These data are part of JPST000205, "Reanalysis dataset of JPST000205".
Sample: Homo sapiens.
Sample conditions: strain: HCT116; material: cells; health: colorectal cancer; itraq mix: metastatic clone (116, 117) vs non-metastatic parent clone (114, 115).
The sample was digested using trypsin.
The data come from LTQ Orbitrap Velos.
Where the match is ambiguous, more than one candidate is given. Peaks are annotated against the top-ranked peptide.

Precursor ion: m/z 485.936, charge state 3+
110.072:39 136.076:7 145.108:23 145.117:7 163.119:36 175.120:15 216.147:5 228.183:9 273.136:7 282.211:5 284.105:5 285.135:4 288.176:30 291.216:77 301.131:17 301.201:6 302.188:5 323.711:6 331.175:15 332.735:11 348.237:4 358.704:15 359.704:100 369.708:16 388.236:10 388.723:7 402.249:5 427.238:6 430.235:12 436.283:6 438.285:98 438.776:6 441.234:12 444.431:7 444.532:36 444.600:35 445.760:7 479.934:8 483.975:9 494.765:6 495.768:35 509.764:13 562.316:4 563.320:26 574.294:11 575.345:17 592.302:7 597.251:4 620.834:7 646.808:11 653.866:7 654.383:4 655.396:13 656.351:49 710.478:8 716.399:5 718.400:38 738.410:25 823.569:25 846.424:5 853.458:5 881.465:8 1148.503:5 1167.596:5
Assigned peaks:
m/z 291.22: y1 +K(itraq4)
m/z 438.29: y2 +F
m/z 575.35: y3 +H
m/z 288.18: y3++
m/z 738.41: y4 +Y
m/z 369.71: y4++
m/z 563.32: y6++ +K(itraq4)D
m/z 620.83: y7++ +D
m/z 216.15: b1 +(itraq4)-A
m/z 331.18: b2 +D
m/z 302.19: b3++ +K(itraq4)
m/z 718.40: b4 +D
m/z 359.70: b4++
m/z 881.47: b5 +Y
m/z 441.23: b5++
m/z 509.76: b6++ +H
m/z 574.29: b7-H2O++
m/z 479.93: precursor-H2O+++
m/z 273.14: YH-CO internal
m/z 285.14: HF internal
m/z 301.13: YH internal
m/z 388.24: DK(itraq4) internal
m/z 110.07: Imm-H
m/z 136.08: Imm-Y
Top hit: (itraq4)-ADK(itraq4)DYHFK(itraq4)
Assignment confidence: 0.99
Matched intensity: 55%
Cleavages seen: 7 of 7
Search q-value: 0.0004
Protein: Nucleophosmin (NPM1, P06748)
Location: 25-32
Organism: Homo sapiens
Neutral mass: 1454.786 Da
Stretches of unproven order: none